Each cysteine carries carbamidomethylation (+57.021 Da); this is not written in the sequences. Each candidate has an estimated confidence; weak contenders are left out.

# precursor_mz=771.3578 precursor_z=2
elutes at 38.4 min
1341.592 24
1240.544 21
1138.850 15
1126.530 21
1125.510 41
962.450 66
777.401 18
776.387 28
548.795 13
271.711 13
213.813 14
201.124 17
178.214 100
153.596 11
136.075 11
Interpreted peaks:
* 776.39 = y5
* 962.45 = y7 +GE
* 1125.51 = y8 +Y
* 1240.54 = y9 +D
* 1341.59 = y10 +T
* 201.12 = b2 +VT
* 136.08 = imm Y
Proposed sequence: VTTDYGETEK(gg)ER (fairly confident)
Modifications: a diglycine remnant of ubiquitin on K10; Precursor mass error: +0.3 ppm; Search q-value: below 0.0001; From protein: E3 ubiquitin-protein ligase DZIP3 (DZIP3, Q86Y13); Location: 739-750; Taxon: Homo sapiens; Observed mass: 1540.701 Da

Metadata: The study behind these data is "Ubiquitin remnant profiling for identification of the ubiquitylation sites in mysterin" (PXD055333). The sample comes from Homo sapiens. Experimental condition: strain: HEK293T; material: cells; genotype: mysterin wild type overexpression; extract: K-ε-GG ubiquitin remnant peptide enrichment. Peptides were produced with trypsin as the protease. For these measurements the instrument was Orbitrap Fusion Lumos and fragmentation was done by HCD.